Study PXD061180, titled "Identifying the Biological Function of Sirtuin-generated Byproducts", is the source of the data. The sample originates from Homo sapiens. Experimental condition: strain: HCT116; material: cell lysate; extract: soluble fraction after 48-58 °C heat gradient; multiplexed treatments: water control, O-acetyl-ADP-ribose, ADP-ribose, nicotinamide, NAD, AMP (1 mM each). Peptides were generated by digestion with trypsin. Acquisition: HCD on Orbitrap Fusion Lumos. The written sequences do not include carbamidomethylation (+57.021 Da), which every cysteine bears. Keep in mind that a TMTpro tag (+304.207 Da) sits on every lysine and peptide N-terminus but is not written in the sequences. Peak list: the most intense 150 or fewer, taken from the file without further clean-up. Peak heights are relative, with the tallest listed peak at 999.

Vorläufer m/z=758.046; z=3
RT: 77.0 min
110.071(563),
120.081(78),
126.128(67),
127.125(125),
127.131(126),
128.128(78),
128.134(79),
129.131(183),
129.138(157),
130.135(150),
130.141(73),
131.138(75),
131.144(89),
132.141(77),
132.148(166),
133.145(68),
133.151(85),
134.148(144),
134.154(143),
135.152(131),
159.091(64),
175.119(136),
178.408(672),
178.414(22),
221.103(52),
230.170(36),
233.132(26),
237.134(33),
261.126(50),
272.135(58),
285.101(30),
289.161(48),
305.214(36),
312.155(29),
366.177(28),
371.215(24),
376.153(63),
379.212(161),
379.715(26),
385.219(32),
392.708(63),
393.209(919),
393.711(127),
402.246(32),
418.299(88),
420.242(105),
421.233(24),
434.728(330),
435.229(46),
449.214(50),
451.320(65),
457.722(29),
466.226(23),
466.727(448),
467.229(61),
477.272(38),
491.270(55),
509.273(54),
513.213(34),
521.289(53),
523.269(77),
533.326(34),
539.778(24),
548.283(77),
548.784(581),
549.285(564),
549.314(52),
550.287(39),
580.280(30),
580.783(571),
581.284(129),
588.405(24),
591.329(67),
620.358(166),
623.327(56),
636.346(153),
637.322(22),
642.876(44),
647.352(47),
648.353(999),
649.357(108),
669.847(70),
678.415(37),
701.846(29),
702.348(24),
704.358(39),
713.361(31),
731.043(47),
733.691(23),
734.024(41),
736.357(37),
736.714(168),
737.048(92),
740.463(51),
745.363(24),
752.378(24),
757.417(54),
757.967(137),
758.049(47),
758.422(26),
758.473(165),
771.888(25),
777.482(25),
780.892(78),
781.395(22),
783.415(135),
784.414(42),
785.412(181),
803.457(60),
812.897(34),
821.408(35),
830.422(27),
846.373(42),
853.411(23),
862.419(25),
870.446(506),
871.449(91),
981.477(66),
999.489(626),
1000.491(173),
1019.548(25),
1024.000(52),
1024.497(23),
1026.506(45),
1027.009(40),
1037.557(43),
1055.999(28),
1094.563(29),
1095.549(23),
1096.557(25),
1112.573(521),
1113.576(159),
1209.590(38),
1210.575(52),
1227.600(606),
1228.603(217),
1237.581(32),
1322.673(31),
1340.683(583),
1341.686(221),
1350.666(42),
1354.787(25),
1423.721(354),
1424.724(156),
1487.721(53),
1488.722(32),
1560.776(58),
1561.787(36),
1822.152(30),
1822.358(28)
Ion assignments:
175.12: y(1) +R
289.16: y(2) +N
402.25: y(3) +L
549.31: y(4) +F
636.35: y(5) +S
783.42: y(6) +F
870.45: y(7) +S
999.49: y(8) +E
1112.57: y(9) +I
1227.60: y(10) +D
1340.68: y(11) +L
1487.72: y(12) +M(+15.99)
812.90: y(13)²⁺ +H
420.24: b(1) +D
648.35: b(3) +EV
785.41: b(4) +H
393.21: b(4)²⁺
466.73: b(5)²⁺ +M(+15.99)
523.27: b(6)²⁺ +L
580.78: b(7)²⁺ +D
637.32: b(8)²⁺ +I
701.85: b(9)²⁺ +E
745.36: b(10)²⁺ +S
862.42: b(12)²⁺ +FS
272.14: y(2)-NH3
385.22: y(3)-NH3
981.48: y(8)-H2O
1094.56: y(9)-H2O
1095.55: y(9)-NH3
548.28: y(9)-NH3²⁺
1209.59: y(10)-H2O
1210.58: y(10)-NH3
1322.67: y(11)-H2O
1423.72: y(12)-CH4SO
1560.78: y(13)-CH4SO
780.89: y(13)-CH4SO²⁺
457.72: b(5)-H2O²⁺
1096.56: b(7)-CH4SO
736.36: b(10)-H2O²⁺
521.29: a(2)
620.36: a(3)
757.42: a(4)
736.71: parent-CH4SO³⁺
752.38: parent-NH3³⁺
758.05: parent³⁺
233.13: internal M(+15.99)L-CO
237.13: internal VH
261.13: internal M(+15.99)L
285.10: internal HM(+15.99)
366.18: internal EVH
376.15: internal M(+15.99)LD
513.21: internal EVHM(+15.99)
110.07: imm(H)
120.08: imm(F)
305.21: tag ion
126.13: tag reporter
127.13: tag reporter
127.13: tag reporter
128.13: tag reporter
128.13: tag reporter
129.13: tag reporter
129.14: tag reporter
130.14: tag reporter
130.14: tag reporter
131.14: tag reporter
131.14: tag reporter
132.14: tag reporter
132.15: tag reporter
133.15: tag reporter
133.15: tag reporter
134.15: tag reporter
134.15: tag reporter
135.15: tag reporter
393.71: b(4)²⁺ isotope
467.23: b(5)²⁺ isotope
581.28: b(7)²⁺ isotope
649.36: b(3) isotope
702.35: b(9)²⁺ isotope
737.05: parent-CH4SO³⁺ isotope
758.42: a(4) isotope
781.40: y(13)-CH4SO²⁺ isotope
784.41: y(6) isotope
871.45: y(7) isotope
1000.49: y(8) isotope
1113.58: y(9) isotope
1228.60: y(10) isotope
1341.69: y(11) isotope
1424.72: y(12)-CH4SO isotope
1488.72: y(12) isotope
1561.79: y(13)-CH4SO isotope
Candidate: DEVHM(+15.99)LDIESFSFLNR
Confidence: very high, 99%
Chemical formula: C94[13C]7H155N23[15N]2O32S
Calculated monoisotopic mass: 2271.1166 Da
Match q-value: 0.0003
From protein: RuvB-like 2 (RUVBL2, Q9Y230)
Taxon: Homo sapiens